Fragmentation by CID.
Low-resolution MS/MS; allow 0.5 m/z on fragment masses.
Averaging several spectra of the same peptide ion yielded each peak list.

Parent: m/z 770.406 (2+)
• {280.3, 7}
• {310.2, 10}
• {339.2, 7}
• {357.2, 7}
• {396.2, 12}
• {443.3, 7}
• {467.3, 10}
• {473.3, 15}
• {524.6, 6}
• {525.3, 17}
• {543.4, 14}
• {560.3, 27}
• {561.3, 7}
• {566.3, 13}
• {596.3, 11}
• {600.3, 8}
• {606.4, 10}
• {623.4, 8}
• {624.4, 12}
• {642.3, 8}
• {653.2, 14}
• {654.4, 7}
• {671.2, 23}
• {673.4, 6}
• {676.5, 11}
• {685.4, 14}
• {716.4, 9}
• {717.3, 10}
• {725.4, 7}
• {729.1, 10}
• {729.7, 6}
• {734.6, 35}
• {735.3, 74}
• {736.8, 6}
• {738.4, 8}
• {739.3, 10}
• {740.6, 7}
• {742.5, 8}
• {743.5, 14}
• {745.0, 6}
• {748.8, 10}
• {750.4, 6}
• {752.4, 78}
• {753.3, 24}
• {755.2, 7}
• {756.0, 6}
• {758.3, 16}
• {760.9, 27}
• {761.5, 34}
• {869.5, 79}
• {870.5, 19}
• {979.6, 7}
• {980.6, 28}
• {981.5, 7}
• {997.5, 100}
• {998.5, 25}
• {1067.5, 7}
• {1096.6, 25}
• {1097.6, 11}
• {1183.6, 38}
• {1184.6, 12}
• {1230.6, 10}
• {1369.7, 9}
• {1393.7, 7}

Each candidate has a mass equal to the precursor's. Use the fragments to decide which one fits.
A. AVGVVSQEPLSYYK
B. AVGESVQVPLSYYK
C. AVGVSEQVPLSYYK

B, i.e. AVGESVQVPLSYYK.

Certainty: 0.98
Peaks accounted for: 310.2: y2; 473.3: y3; 560.3: y4; 673.4: y5; 869.5: y7; 997.5: y8; 1096.6: y9; 1183.6: y10; 1369.7: y12; 685.4: y12++; 735.3: y13++; 357.2: b4; 543.4: b6; 980.6: b10; 1067.5: b11; 1230.6: b12; 1393.7: b13; 979.6: y8-H2O; 676.5: y12-H2O++; 339.2: b4-H2O; 525.3: b6-H2O; 742.5: a8; 752.4: b8-H2O or y6-H2O; 761.5: parent-H2O++; 561.3: y4 isotope; 870.5: y7 isotope; 981.5: b10 isotope; 998.5: y8 isotope; 1097.6: y9 isotope; 1184.6: y10 isotope